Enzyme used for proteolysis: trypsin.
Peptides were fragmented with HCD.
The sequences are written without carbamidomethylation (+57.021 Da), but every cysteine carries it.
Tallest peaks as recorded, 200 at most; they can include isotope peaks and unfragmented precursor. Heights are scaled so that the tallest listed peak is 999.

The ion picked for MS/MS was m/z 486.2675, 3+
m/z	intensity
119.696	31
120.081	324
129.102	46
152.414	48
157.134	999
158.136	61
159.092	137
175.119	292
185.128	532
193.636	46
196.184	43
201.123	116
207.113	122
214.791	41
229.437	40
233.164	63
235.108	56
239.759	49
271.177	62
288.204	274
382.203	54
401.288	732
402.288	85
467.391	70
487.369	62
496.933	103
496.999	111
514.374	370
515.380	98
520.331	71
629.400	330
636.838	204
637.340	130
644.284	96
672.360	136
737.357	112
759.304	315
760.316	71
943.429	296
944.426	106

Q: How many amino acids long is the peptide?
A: 12 residues in total.

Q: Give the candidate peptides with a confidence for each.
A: LAWRDGEDIILR
Estimated probability: 99%

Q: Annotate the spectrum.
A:
157.134: a2+
158.136: a2+ isotope
159.092: imm. W
175.119: y1+
185.128: b2+
271.177: y2-NH3+
288.204: y2+
401.288: y3+
402.288: y3+ isotope
514.374: y4+
515.380: y4+ isotope
629.400: y5+
636.838: y10++
637.340: y10++ isotope
672.360: y11++
943.429: b8+
944.426: b8+ isotope

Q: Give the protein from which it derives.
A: Cerebral cavernous malformations 2 protein (CCM2, Q9BSQ5), residues 122 to 133.